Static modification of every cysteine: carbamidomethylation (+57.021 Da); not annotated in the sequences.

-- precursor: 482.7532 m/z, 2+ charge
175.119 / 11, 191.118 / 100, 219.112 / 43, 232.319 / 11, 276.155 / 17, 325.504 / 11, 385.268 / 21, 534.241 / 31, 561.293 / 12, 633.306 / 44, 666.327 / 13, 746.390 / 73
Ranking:
1. AFLEIDEK (confidence 35%)
2. AFLEDIEK (confidence 25%)
3. AFLVEEQ[+0.9840]K (confidence 15%)
4. other (confidence 25%)
More than one peptide fits the precursor and some of the fragments.
Marked peaks (best match):
m/z 276.16: y2
m/z 633.31: y5
m/z 746.39: y6
m/z 219.11: b2
m/z 191.12: a2

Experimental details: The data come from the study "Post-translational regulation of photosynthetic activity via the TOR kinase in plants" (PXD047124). Taxonomy: Nicotiana benthamiana. Conditions of this sample: material: leaf; treatment: biotin labelling; extract: streptavidin enrichment of biotinylated proteins. Digest: trypsin. Instrument and fragmentation method: Q Exactive, HCD.